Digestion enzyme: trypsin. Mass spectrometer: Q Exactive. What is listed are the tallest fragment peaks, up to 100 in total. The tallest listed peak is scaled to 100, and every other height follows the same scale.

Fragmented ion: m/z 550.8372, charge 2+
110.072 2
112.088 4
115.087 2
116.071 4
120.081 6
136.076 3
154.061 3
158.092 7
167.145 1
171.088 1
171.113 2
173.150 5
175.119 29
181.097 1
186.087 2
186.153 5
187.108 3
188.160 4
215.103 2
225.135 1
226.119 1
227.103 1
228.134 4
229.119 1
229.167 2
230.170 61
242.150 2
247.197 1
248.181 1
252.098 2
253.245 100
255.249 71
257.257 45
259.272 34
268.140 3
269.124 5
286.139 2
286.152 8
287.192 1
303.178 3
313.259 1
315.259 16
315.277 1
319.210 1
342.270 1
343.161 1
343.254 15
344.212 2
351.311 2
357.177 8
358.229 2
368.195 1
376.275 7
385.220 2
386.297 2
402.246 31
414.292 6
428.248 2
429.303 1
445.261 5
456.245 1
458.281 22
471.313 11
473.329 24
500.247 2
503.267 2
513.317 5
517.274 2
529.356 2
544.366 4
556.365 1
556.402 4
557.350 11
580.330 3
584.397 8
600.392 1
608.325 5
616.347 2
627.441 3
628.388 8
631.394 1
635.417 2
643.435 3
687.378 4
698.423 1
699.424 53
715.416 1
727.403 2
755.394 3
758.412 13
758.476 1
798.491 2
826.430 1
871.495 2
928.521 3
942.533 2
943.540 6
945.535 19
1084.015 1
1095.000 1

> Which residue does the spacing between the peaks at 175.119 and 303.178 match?
Observed difference: 128.059. Matching residue: glutamine (Q). Residue mass: 128.059.

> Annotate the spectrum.
175.12 = y1 +R, 303.18 = y2 +Q, 402.25 = y3 +V, 517.27 = y4 +D, 687.38 = y6 +GL, 758.41 = y7 +A, 343.25 = b1 +(tmt)-I, 414.29 = b2 +A, 471.31 = b3 +G, 584.40 = b4 +L, 699.42 = b5 +D, 798.49 = b6 +V, 158.09 = y1-NH3, 286.15 = y2-NH3, 385.22 = y3-NH3, 500.25 = y4-NH3, 315.26 = a1, 386.30 = a2, 556.40 = a4, 242.15 = internal AGL, 286.14 = internal GLD, 343.16 = internal DVQ, 357.18 = internal AGLD, 456.25 = internal LDVQ, 112.09 = imm R-NH3, 230.17 = intact tag

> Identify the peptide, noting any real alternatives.
(tmt)-IAGLDVQR - probable, 85% or (tmt)-IAGIDVQR - outside chance, 15%
Probable co-eluting peptide: (tmt)-QSYFANAQPLQR (3+, m/z 551.30): 445.26 = b2, 513.32 = y4, 608.33 = b3, 755.39 = b4, 826.43 = b5